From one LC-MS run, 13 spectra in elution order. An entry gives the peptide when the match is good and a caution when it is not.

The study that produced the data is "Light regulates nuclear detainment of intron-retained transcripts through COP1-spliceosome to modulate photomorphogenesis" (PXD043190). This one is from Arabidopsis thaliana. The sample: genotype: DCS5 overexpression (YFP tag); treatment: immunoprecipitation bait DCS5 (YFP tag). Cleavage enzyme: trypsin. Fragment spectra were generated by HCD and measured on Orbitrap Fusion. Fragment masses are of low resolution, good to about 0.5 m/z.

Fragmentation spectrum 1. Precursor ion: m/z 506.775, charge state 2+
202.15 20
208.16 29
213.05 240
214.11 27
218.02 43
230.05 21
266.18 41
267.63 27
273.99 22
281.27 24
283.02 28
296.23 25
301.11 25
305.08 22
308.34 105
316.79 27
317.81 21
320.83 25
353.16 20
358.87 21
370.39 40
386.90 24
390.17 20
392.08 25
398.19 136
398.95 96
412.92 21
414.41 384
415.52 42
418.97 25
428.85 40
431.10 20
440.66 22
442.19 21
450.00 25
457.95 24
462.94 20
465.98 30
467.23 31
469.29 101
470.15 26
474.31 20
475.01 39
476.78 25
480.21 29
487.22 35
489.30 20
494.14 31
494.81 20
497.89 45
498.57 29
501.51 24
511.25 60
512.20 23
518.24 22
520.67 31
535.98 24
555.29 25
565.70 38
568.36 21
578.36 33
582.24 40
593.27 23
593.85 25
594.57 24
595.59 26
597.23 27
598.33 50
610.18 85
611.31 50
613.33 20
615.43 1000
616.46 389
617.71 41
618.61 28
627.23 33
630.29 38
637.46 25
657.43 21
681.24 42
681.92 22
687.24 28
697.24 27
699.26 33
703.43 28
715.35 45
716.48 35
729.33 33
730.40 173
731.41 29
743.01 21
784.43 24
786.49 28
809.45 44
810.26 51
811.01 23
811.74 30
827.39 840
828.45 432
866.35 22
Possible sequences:
  GKPDPSNVAK: 99%
Chemical formula: C43H73N13O15
Assigned peaks:
ion	m/z
b3-NH3	266.18
y6 2+	308.34
b4	398.19
y8 2+	414.41
y9-H2O 2+	469.29
y5	518.24
b6	582.24
y6-NH3	598.33
y6	615.43
y6 isotope	616.46
y7	730.40
y7 isotope	731.41
y8	827.39
y8 isotope	828.45
b9	866.35

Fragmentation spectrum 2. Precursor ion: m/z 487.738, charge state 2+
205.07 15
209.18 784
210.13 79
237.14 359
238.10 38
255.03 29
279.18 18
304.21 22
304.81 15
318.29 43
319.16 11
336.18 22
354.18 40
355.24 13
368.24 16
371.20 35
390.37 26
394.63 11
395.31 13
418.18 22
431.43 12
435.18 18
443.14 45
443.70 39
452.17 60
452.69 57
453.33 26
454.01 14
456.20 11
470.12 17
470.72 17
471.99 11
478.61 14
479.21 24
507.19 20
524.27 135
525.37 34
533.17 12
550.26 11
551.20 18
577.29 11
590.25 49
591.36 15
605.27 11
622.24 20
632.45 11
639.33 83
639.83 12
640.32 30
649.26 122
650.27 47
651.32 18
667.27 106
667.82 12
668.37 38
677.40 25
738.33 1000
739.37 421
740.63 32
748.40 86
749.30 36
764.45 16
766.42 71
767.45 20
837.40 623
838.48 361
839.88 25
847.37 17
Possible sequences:
  HVVDRYDA: 99%
Chemical formula: C42H63N13O14
Assigned peaks:
ion	m/z
a2	209.18
b2	237.14
b3-H2O	318.29
b3	336.18
y4	524.27
y4 isotope	525.37
b5-NH3	590.25
b5-NH3 isotope	591.36
y5-NH3	622.24
y5	639.33
y6	738.33
y6 isotope	739.37
y7	837.40
y7 isotope	838.48

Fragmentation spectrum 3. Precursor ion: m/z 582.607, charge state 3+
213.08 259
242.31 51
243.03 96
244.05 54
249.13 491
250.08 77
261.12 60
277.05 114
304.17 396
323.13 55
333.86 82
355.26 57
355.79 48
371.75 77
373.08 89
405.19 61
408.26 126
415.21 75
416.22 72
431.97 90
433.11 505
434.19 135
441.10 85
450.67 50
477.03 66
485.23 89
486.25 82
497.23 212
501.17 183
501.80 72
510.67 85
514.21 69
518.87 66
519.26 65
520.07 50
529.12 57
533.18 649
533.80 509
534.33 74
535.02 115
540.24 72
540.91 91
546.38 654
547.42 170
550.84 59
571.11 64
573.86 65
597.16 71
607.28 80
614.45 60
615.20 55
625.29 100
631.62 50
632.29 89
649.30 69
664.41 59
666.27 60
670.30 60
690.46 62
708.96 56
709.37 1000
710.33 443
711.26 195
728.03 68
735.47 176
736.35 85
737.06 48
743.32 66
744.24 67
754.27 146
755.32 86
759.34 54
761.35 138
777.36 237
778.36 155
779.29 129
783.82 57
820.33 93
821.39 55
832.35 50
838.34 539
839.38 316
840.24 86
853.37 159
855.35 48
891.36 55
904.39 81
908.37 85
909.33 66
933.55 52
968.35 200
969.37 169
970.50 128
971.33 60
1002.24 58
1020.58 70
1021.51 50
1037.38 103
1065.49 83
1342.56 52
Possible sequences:
  YLKEDQMEYIEER: 50%
  YLKEDQMEYLEER: 50%
These differ only by I and L, which have the same mass.
Assigned peaks, assuming the first:
ion	m/z
a2	249.13
b2	277.05
y2	304.17
b3	405.19
y3-H2O	415.21
y3	433.11
y3 isotope	434.19
y7 2+	485.23
b8-NH3 2+ or b8-H2O 2+	510.67
b8 2+	519.26
y4	546.38
y4 isotope	547.42
b5-NH3	632.29
b5	649.30
y5	709.37
y5 isotope	710.33
y11 2+	735.47
b6-H2O	759.34
b6	777.36
y6-H2O	820.33
y6	838.34
y6 isotope	839.38
b7-NH3	891.36
b7	908.37
b8	1037.38

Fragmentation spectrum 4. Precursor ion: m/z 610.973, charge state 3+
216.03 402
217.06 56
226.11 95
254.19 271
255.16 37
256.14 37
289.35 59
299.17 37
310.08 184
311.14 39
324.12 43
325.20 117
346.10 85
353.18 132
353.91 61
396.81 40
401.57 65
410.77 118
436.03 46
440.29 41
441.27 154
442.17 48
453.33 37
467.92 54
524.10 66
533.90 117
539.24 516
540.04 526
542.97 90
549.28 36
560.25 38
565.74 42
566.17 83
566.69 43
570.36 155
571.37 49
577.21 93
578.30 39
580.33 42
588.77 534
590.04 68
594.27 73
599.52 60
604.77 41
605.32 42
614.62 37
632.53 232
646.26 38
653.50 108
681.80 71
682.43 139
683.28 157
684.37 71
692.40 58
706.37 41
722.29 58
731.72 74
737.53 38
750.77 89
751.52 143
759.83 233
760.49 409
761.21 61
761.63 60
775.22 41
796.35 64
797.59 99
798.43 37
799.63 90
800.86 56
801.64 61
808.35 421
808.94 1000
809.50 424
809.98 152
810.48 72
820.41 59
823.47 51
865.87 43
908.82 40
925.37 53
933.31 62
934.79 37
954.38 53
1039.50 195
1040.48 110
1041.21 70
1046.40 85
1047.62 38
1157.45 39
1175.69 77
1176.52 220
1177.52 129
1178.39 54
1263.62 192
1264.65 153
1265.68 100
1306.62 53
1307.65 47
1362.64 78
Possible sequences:
  TNPGVVSHNEILEMYK: 99%
Chemical formula: C80H127N21O26S
Assigned peaks:
ion	m/z
b2	216.03
y2	310.08
b4-NH3	353.18
b8 2+	396.81
y3	441.27
y3 isotope	442.17
y14 3+	539.24
y4	570.36
y4 isotope	571.37
y15 3+	577.21
y9 2+	588.77
y10 2+	632.53
y11 2+	681.80
y5	683.28
y5 isotope	684.37
y13 2+	759.83
y6	796.35
y14 2+	808.35
y7	925.37
y8	1039.50
y8 isotope	1040.48
y9	1176.52
y9 isotope	1177.52
y10	1263.62
y10 isotope	1264.65
y11	1362.64

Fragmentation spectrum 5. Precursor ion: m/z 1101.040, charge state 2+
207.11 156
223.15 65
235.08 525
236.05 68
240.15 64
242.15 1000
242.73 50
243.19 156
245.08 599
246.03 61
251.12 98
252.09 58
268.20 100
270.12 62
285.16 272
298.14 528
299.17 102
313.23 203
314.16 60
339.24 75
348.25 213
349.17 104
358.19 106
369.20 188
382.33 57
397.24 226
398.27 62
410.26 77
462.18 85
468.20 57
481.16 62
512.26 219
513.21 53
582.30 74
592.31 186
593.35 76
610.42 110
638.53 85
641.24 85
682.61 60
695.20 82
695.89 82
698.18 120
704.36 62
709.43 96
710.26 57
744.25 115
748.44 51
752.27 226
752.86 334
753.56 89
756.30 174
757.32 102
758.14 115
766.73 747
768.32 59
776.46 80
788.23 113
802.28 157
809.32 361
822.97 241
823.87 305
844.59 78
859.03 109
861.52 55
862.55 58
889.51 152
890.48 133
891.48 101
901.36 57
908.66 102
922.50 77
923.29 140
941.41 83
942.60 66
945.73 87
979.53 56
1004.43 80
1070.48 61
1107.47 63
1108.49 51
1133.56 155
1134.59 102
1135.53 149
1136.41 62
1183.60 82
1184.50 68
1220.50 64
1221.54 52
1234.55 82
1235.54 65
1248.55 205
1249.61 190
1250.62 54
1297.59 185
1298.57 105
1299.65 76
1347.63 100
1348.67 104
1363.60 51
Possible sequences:
  AGLAPAEVDEDGKEINPHIPE: 99%
Chemical formula: C95H149N25O35
Assigned peaks:
ion	m/z
b3	242.15
y2	245.08
a4	285.16
b4	313.23
y3	358.19
a5	382.33
b5	410.26
b6	481.16
a7	582.30
y5 or b7-H2O	592.31
b7	610.42
b8	709.43
b8 isotope	710.26
b12-H2O	1107.47
y10	1133.56
y10 isotope	1134.59
y11	1248.55
y11 isotope	1249.61

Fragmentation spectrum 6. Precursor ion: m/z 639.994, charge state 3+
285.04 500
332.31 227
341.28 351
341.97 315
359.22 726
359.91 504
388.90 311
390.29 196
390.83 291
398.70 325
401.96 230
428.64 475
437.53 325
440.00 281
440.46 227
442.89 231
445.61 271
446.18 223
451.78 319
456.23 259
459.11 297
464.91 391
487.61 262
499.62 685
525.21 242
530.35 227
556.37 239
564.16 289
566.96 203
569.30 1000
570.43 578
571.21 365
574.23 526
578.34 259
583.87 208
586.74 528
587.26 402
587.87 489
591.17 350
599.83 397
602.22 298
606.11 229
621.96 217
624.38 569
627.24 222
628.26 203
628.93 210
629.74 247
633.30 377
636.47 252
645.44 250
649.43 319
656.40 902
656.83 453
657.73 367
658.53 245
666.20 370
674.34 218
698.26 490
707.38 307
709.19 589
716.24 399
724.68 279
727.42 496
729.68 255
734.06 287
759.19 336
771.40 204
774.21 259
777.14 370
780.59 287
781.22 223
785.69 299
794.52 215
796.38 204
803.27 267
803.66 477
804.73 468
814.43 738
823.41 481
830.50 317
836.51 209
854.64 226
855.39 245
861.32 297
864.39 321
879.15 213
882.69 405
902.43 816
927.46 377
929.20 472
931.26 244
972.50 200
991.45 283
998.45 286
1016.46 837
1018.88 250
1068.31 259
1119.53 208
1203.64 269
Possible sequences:
  SFRDPLSVSDSASPIPSR: 99%
Chemical formula: C82H132N24O29
Assigned peaks:
ion	m/z
y3	359.22
b8 2+	451.78
y5	569.30
y6	656.40
y7	727.42
b15-H2O 2+	771.40
b15 2+	780.59
y8-H2O	796.38
y8	814.43
b8	902.43
y10	1016.46

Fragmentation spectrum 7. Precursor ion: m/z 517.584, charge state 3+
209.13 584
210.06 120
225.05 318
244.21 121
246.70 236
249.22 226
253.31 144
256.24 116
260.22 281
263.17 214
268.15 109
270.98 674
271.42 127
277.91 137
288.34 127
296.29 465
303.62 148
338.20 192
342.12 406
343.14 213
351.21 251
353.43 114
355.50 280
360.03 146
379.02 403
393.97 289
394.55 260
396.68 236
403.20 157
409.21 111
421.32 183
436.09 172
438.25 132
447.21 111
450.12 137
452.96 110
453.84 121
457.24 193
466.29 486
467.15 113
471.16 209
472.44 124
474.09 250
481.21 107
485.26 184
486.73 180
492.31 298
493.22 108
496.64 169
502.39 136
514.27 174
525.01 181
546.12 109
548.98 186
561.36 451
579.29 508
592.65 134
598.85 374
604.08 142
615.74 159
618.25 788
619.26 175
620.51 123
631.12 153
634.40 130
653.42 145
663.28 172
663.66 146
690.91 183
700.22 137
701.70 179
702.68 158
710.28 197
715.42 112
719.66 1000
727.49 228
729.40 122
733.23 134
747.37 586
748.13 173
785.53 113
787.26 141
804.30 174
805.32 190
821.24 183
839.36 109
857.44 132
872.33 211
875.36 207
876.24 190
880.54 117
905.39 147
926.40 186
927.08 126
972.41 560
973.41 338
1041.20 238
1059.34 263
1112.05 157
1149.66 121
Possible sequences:
  IGIAHSPAWFEAHD: 99%
Chemical formula: C72H99N19O20
Assigned peaks:
ion	m/z
b5 2+	246.70
y2	270.98
y3	342.12
y7 2+	438.25
y4	471.16
y8 2+	486.73
b5	492.31
b5 isotope	493.22
b6-H2O	561.36
b6	579.29
y10 2+	598.85
y5	618.25
y5 isotope	619.26
y11 2+	634.40
y12 2+	690.91
y13 2+	719.66
b8-H2O	729.40
b8	747.37
y6	804.30
y7	875.36
y8	972.41
y8 isotope	973.41
y9	1059.34

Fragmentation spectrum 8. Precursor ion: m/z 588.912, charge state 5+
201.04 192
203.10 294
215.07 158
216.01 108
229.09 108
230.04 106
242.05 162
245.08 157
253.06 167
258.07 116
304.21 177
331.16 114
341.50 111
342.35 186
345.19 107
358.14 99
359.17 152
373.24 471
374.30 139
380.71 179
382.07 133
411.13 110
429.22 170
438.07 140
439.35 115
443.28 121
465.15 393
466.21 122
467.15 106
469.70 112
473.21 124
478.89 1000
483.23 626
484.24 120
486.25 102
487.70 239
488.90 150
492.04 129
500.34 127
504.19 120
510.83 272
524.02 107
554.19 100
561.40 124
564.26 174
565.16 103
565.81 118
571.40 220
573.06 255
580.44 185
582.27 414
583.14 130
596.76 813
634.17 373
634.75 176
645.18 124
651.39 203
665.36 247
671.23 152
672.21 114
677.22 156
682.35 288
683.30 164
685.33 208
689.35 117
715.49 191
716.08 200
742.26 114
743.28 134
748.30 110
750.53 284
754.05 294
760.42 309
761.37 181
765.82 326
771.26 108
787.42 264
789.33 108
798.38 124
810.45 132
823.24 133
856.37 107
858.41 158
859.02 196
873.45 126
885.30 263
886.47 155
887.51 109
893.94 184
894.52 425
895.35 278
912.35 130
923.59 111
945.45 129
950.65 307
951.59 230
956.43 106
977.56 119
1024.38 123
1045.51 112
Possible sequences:
  HDETVTNDEIAADLKEHVIKPVIPEK: 99%
Chemical formula: C129H210N34O44
Assigned peaks:
ion	m/z
b2	253.06
y3	373.24
y3 isotope	374.30
b3	382.07
b4-H2O	465.15
b4-H2O isotope	466.21
b4	483.23
b4 isotope	484.24
y4	486.25
b5-H2O	564.26
b5	582.27
b5 isotope	583.14
y16 3+	596.76
y17 3+	634.17
b6-H2O or y6-NH3	665.36
y6	682.35
y13 2+	765.82
y7	810.45
y14 2+	823.24
y16 2+	894.52
b8	912.35
y8	923.59
y17 2+	950.65

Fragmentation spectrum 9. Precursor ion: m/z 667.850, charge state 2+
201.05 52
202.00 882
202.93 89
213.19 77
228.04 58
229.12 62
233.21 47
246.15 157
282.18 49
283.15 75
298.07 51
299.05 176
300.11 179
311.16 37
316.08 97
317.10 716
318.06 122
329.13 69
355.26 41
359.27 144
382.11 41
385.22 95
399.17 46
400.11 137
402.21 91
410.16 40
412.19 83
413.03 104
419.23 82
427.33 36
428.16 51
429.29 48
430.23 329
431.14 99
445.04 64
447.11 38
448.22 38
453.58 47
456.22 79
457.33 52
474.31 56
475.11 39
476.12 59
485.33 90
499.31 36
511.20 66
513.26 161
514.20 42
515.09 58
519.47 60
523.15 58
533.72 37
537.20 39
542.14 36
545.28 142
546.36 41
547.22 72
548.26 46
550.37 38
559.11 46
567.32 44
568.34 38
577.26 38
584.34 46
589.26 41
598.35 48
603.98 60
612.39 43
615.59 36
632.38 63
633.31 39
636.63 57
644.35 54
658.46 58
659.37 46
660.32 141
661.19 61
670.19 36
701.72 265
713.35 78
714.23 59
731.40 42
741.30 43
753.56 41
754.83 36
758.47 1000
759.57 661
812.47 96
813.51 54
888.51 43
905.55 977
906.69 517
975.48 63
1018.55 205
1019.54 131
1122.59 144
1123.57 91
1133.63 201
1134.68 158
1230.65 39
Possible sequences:
  NSDLFGGVDAIVK: 99%
Chemical formula: C59H95N15O20
Assigned peaks:
ion	m/z
b2	202.00
y2-NH3	229.12
y2	246.15
b3-H2O	299.05
b3-NH3	300.11
b3	317.10
y3	359.27
a4	402.21
b4-H2O	412.19
b4-NH3	413.03
b4 or y4	430.23
y5	545.28
y5 isotope	546.36
y11 2+	567.32
b5	577.26
y6	644.35
y8	758.47
y9	905.55
y9 isotope	906.69
y10	1018.55
y10 isotope	1019.54
y11	1133.63
y11 isotope	1134.68

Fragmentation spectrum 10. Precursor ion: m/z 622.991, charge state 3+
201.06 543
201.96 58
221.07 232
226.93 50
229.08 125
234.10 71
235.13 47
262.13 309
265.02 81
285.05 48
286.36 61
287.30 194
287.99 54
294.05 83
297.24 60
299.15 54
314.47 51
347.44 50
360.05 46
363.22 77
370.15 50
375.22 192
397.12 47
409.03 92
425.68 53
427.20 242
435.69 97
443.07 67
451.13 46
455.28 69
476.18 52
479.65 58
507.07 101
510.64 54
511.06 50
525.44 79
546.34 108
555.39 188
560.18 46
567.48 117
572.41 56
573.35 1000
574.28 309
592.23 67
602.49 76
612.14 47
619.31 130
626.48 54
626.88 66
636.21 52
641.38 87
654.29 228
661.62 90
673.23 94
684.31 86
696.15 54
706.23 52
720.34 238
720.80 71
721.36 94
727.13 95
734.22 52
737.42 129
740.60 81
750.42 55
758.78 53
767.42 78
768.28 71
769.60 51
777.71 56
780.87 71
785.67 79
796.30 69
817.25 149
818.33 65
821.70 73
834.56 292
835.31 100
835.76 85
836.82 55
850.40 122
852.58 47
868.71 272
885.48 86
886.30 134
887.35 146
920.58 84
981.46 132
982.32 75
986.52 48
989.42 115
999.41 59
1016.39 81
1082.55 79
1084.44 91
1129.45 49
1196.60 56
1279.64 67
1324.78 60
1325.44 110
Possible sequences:
  EVWKEITFNFPTIDK: 99%
Chemical formula: C89H131N19O25
Assigned peaks:
ion	m/z
a2	201.06
b2	229.08
y2	262.13
y5 2+	287.30
y3	375.22
y4	476.18
y5-H2O	555.39
y5	573.35
y6	720.34
y12 2+	727.13
b6-H2O	767.42
y7	834.56
b7	886.30
y8	981.46
y8 isotope	982.32
y9	1082.55
y11	1324.78

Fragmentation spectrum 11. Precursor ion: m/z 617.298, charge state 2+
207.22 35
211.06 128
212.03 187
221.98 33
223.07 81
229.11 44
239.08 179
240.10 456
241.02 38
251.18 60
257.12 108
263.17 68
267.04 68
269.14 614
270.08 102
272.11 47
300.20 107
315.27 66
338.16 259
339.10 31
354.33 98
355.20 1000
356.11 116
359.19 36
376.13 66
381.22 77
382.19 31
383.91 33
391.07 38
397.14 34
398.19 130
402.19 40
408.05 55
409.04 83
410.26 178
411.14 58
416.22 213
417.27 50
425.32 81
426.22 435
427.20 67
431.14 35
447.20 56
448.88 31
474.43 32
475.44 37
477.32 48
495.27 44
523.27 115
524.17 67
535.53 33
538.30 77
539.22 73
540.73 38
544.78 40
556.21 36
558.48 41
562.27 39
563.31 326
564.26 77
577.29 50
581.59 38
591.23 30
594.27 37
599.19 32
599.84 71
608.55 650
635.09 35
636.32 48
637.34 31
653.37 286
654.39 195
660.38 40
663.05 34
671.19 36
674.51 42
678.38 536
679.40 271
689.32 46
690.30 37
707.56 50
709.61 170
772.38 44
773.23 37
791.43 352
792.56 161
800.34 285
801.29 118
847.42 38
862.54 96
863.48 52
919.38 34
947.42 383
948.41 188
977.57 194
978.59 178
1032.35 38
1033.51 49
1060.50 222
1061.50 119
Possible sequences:
  QQDALDFFLH: 99%
Chemical formula: C57H80N14O17
Assigned peaks:
ion	m/z
a2	229.11
b2-H2O	239.08
b2-NH3	240.10
y2-H2O	251.18
b2	257.12
y2	269.14
b3-NH3	355.20
b3-NH3 isotope	356.11
y3-H2O	398.19
y3	416.22
y3 isotope	417.27
b4-H2O	425.32
b4-NH3	426.22
b4-NH3 isotope	427.20
b5-H2O	538.30
b5	556.21
y4	563.31
y4 isotope	564.26
precursor-H2O 2+	608.55
b6-H2O	653.37
y5-H2O	660.38
y5	678.38
y5 isotope	679.40
y6	791.43
y6 isotope	792.56
b7-H2O	800.34
b7-H2O isotope	801.29
y7	862.54
y7 isotope	863.48
b8-H2O	947.42
y8	977.57
b9-H2O	1060.50

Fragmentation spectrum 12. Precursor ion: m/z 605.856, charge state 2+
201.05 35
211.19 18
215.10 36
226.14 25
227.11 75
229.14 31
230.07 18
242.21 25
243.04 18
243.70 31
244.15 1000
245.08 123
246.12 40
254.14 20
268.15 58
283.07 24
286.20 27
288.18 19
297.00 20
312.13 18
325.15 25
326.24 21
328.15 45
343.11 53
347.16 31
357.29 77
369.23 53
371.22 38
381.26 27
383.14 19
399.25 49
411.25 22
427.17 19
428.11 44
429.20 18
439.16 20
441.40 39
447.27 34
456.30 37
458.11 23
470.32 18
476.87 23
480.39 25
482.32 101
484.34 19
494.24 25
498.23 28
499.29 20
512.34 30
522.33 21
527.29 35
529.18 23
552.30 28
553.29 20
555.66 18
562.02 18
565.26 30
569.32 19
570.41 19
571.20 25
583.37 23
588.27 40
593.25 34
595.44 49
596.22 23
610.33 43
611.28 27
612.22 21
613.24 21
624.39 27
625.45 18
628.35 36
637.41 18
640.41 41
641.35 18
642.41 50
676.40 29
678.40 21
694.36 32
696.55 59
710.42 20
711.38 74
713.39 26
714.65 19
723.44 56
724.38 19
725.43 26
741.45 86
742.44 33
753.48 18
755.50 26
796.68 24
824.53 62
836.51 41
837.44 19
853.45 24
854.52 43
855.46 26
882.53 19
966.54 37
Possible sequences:
  LTAIQDVLLPQ: 99%
Chemical formula: C55H95N13O17
Assigned peaks:
ion	m/z
b2	215.10
y2-H2O	226.14
y2-NH3	227.11
y2	244.15
b3-H2O	268.15
b3	286.20
y3	357.29
b4-H2O	381.26
b4	399.25
b5	527.29
b6-H2O	624.39
b6	642.41
b7-H2O	723.44
b7	741.45
b7 isotope	742.44
b8-H2O	836.51
b8	854.52
b8 isotope	855.46

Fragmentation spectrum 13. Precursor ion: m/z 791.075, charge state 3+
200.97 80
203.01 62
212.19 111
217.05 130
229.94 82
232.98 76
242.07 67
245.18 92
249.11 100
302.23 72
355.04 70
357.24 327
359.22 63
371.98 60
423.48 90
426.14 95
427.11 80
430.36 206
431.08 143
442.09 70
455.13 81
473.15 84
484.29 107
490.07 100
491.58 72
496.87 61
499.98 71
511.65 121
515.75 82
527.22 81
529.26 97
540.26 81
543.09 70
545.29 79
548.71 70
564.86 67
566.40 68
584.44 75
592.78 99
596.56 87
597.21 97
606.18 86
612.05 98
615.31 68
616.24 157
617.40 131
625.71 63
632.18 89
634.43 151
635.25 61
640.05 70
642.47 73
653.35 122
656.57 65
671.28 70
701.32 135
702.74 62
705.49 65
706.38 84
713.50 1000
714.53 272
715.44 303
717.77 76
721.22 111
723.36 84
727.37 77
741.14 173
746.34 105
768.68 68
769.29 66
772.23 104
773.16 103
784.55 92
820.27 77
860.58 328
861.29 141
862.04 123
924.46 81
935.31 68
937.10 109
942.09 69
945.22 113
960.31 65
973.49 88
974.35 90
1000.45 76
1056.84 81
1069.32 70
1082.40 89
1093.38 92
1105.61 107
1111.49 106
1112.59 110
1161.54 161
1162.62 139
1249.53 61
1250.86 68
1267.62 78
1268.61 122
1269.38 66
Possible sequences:
  QAPFLLDDPNVGMLFPADAIAR: 45%
  QAPFLLDDPNVGMIFPADAIAR: 45%
These differ only by I and L, which have the same mass.
Assigned peaks, assuming the first:
ion	m/z
y7 2+	357.24
y3	359.22
y4	430.36
y5	545.29
b11 2+	606.18
b12 2+	634.43
a6	642.47
y7	713.50
y7 isotope	714.53
y8	860.58
y9	973.49
b10	1111.49
y11	1161.54
y11 isotope	1162.62
b12	1267.62